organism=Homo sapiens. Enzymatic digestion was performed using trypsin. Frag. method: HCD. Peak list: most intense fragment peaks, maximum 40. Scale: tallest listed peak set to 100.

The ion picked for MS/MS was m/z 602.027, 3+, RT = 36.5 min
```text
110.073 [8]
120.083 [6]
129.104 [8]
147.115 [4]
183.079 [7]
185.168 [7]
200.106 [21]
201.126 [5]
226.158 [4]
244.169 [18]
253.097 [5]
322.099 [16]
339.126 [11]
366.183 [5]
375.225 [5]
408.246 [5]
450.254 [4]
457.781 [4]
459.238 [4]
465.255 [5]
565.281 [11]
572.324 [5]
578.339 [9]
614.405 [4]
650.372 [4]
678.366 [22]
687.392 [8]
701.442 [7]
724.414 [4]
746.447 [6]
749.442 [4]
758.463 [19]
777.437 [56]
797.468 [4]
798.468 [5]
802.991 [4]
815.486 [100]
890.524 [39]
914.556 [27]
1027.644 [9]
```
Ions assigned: 147.115 y1, 244.169 y2, 614.405 y5, 701.442 y6, 758.463 y7, 815.486 y8, 408.246 y8^2, 914.556 y9, 457.781 y9^2, 1027.644 y10, 746.447 y14^2, 802.991 y15^2, 200.106 b2, 450.254 b4, 565.281 b5, 678.366 b6, 777.437 b7, 890.524 b8, 724.414 b14^2, 129.104 y1-H2O, 226.158 y2-H2O, 797.468 y8-H2O, 183.079 b2-NH3, 650.372 a6, 749.442 a7, 253.097 int. HD, 366.183 int. IHD, 465.255 int. HDLV, 110.073 immonium H
Sequences that fit:
- AQIHDLVLVGGSTRIPK (very likely, 90%)
Modified residues: none | Molecular formula: C80H138N24O23 | Precursor neutral mass: 1803.059 Da